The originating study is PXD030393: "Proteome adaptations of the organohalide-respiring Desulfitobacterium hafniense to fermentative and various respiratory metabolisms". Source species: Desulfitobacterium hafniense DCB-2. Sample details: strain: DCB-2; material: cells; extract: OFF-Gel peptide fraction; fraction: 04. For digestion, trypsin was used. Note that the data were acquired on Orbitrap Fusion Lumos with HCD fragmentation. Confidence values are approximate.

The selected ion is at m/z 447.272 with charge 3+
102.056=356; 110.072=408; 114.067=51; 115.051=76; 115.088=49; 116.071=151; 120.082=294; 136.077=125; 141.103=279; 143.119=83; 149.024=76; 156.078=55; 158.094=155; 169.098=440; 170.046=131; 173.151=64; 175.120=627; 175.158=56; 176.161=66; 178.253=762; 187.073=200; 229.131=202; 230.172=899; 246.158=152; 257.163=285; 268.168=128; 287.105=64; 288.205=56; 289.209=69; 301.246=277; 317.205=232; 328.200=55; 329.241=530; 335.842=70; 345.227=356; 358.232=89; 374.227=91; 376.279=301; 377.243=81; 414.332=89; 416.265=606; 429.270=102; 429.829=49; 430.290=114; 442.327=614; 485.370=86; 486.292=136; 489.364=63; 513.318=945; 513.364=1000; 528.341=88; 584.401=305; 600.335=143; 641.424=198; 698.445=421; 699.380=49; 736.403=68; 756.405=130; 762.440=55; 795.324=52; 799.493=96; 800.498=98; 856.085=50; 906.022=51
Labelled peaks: {"175.120": "y1", "246.158": "y2", "345.227": "y3", "416.265": "y4", "513.318": "y5", "257.163": "y5++", "699.380": "y7", "756.405": "y8", "329.241": "b1", "442.327": "b2", "513.364": "b3", "584.401": "b4", "641.424": "b5", "698.445": "b6", "158.094": "y1-NH3", "229.131": "y2-NH3", "328.200": "y3-NH3", "301.246": "a1", "414.332": "a2", "485.370": "a3", "115.051": "int. GG", "141.103": "int. PA-CO", "169.098": "int. PA", "187.073": "int. GE", "268.168": "int. PAV", "102.056": "E immonium", "230.172": "whole tag"}
Plausible peptides:
- (+229.16)-VIAAGGEPAVAR (99%)
Elemental formula: C56[13C]4H103N16[15N]O17; Theoretical neutral mass: 1338.7822 Da; Matched intensity: 67%; Backbone bonds with an ion: 11 of 11; Species: Desulfitobacterium hafniense; Order taken from the database: none